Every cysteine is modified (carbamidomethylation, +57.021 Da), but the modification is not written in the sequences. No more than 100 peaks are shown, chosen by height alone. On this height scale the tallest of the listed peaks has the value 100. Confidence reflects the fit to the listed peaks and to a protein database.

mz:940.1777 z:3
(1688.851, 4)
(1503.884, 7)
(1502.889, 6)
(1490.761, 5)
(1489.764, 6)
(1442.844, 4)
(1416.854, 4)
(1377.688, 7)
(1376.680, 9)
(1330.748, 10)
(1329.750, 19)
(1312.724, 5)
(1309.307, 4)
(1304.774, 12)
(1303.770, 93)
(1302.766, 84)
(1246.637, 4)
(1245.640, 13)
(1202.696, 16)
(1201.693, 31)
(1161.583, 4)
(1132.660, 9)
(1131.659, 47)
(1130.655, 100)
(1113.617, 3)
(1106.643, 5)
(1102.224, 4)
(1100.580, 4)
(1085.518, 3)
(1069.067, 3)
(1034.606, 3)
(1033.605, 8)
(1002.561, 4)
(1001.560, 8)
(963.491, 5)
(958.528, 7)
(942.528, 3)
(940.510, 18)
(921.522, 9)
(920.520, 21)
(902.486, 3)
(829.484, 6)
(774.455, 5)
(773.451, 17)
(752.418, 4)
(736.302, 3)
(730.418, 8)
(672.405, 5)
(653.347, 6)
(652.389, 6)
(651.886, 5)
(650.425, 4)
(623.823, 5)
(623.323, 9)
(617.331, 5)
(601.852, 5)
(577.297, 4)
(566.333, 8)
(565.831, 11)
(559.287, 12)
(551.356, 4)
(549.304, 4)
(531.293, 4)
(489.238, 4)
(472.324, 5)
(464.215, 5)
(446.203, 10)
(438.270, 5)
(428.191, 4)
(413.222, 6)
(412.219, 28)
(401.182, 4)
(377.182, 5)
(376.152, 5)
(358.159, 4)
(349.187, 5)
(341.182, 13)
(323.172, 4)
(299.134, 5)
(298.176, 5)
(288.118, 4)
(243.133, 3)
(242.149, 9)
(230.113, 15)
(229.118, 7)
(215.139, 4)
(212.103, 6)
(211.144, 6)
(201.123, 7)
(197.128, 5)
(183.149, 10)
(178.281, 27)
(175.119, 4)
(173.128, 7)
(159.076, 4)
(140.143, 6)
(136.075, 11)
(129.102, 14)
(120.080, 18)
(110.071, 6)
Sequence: LKDM[Oxidation]LIVETADMLQAPLFTAEALLR (confidence 99%)
Precursor error: +3.3 ppm; Taxon: Homo sapiens; Residues the ladder does not order: L1-L5, T9-D11, A20-E21, A22-L24
Marked peaks:
1130.655,y10
1131.659,y10 M+1
1201.693,y11
920.520,y8
1329.750,y12
120.080,immonium F
773.451,y7
1202.696,y11 M+1
1245.640,b11
565.831,y10++
1330.748,y12 M+1
623.323,b11++
1132.660,y10 M+2
1376.680,b12
921.522,y8 M+1
730.418,b6
566.333,y10++ M+1
1033.605,y9
1377.688,b12 M+1
958.528,b8
829.484,b7
1489.764,b13
1312.724,y12-NH3
623.823,b11++ M+1
617.331,b5
774.455,y7 M+1
1490.761,b13 M+1
472.324,y4
672.405,y6
376.152,internal DM[Oxidation]L
1100.580,b20-H2O++
175.119,y1
1688.851,b15
489.238,internal DM[Oxidation]LI
288.118,internal TAD
1442.844,y13
1246.637,b11 M+1
1034.606,y9 M+1

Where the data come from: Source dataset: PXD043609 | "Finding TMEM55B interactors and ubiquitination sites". Taxonomy: Homo sapiens. Sample conditions: strain: U2OS; material: cells; genotype: overexpression of TMEM55B-GFP; extract: GFP immunoprecipitation, gel bands. Proteolysis: trypsin. Spectra from Orbitrap Fusion Lumos, fragmentation method HCD.